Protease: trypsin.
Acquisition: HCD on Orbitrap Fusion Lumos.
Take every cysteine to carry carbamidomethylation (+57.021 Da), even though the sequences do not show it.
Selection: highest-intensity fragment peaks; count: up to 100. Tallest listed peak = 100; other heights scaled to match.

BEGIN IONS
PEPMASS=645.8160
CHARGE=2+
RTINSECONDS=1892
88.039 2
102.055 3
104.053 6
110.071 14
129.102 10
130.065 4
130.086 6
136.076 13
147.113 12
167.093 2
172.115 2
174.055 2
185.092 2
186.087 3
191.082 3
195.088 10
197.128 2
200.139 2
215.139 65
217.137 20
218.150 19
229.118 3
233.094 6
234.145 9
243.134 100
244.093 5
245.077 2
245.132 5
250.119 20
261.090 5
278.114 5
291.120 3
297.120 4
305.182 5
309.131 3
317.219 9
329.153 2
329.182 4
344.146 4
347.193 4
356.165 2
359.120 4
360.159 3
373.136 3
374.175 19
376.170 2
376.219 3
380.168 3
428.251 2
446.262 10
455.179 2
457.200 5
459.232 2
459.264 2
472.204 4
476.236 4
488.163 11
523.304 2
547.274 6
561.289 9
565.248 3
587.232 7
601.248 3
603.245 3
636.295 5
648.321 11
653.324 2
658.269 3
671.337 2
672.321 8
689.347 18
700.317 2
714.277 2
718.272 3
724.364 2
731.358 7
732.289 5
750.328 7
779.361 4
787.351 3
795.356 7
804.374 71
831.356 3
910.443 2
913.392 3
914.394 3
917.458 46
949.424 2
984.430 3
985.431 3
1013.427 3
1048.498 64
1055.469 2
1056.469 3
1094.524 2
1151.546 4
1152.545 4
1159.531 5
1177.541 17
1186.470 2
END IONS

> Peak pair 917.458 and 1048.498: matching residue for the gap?
That is a gap of 131.040, so it matches methionine (M) (residue mass 131.040).

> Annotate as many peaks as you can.
88.039 = D immonium; 102.055 = E immonium; 104.053 = M immonium; 129.102 = y(1)-H2O; 130.086 = y(1)-NH3; 147.113 = y(1); 200.139 = y(2)-H2O; 215.139 = a(2); 217.137 = internal-MI-CO; 218.150 = y(2); 229.118 = internal-ID; 233.094 = internal-EM-CO; 243.134 = b(2); 244.093 = internal-DQ; 245.077 = internal-DE; 245.132 = internal-MI; 261.090 = internal-EM; 317.219 = y(3); 344.146 = internal-DEV; 356.165 = b(3)-H2O; 359.120 = internal-DQD; 360.159 = internal-MID; 373.136 = internal-QDE; 374.175 = b(3); 428.251 = y(4)-H2O; 446.262 = y(4); 459.232 = y(8)^2; 472.204 = internal-IDQD; 488.163 = internal-DQDE; 561.289 = y(5); 671.337 = y(6)-H2O; 672.321 = y(6)-NH3; 689.347 = y(6); 787.351 = y(7)-NH3; 804.374 = y(7); 917.458 = y(8); 1048.498 = y(9); 1055.469 = b(9)-H2O; 1056.469 = b(9)-H2O isotope; 1159.531 = y(10)-H2O; 1177.541 = y(10)

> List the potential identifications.
IEMIDQDEVAK [0.99]